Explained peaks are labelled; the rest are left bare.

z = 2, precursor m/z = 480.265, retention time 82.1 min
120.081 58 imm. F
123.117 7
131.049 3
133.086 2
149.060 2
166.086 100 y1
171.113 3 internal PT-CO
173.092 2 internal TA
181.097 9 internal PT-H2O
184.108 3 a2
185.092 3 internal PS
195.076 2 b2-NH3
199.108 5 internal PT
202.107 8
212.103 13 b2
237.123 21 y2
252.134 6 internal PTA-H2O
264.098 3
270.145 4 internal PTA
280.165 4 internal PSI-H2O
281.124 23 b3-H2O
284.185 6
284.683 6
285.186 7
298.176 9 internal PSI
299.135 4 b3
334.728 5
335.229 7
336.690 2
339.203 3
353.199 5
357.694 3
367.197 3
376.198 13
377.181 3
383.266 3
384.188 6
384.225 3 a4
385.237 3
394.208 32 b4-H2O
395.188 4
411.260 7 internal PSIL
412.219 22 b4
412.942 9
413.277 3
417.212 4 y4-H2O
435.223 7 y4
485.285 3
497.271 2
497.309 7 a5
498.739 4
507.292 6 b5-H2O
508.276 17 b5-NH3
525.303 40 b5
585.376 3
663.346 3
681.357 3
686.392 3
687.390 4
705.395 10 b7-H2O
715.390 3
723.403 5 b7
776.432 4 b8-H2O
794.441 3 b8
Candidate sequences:
  NPSILPTAF: 0.99
Elemental formula: C45H70N10O13
Calculated monoisotopic mass: 958.5124 Da
Cleavages seen: 6 of 8
Organism: Homo sapiens
Order taken from the database: N1-P2, P6-T7

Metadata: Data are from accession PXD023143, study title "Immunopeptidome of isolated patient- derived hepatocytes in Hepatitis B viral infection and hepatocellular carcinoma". Sample species: Homo sapiens. Sample conditions: extract: HLA-I bound peptides (immunoprecipitation). Which protease was used? None; the peptides were measured undigested. Acquisition details: instrument Orbitrap Fusion Lumos, fragmentation HCD.